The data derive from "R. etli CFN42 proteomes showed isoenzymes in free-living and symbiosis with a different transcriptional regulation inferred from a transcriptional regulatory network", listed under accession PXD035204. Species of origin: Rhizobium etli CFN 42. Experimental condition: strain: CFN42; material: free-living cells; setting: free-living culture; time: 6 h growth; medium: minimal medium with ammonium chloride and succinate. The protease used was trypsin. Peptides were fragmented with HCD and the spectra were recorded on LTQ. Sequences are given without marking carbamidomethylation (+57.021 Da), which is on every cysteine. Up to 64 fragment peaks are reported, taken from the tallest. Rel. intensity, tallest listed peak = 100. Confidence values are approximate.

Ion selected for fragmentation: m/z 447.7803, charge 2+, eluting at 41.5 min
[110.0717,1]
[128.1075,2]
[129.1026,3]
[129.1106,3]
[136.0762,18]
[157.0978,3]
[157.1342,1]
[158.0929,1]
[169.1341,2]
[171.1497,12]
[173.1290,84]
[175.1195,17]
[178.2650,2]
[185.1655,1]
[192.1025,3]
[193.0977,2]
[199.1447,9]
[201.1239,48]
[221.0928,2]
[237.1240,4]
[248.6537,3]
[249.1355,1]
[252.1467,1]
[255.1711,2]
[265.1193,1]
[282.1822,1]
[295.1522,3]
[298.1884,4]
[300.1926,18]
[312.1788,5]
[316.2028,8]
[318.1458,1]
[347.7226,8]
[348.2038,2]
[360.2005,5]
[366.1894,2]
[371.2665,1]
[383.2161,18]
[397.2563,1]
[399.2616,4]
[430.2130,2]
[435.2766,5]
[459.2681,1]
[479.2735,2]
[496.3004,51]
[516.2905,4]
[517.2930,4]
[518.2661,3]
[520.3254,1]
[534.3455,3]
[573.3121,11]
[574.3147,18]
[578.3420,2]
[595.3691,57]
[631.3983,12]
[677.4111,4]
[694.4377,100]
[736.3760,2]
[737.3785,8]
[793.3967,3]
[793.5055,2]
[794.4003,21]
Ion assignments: 175.1195 [y1 +R], 312.1788 [y2 +H], 383.2161 [y3 +A], 496.3004 [y4 +I], 248.6537 [y4^2+], 595.3691 [y5 +V], 298.1884 [y5^2+], 694.4377 [y6 +V], 347.7226 [y6^2+], 793.5055 [y7 +V], 397.2563 [y7^2+], 201.1239 [b2 +TV], 300.1926 [b3 +V], 399.2616 [b4 +V], 158.0929 [y1-NH3], 295.1522 [y2-NH3], 366.1894 [y3-NH3], 479.2735 [y4-NH3], 578.3420 [y5-NH3], 677.4111 [y6-NH3], 282.1822 [b3-H2O], 173.1290 [a2], 371.2665 [a4], 171.1497 [int. VV-CO], 199.1447 [int. VV], 110.0717 [imm. H]
Sequences that fit:
  TVVVIAHR - 99%
Calculated monoisotopic mass: 893.5447 Da; Mass error: +1.5 ppm; Matched intensity: 73%; Bonds covered: 7 of 7; Protein's organism: Rhizobium etli; Precursor neutral mass: 893.546 Da; Order not shown by the fragments: none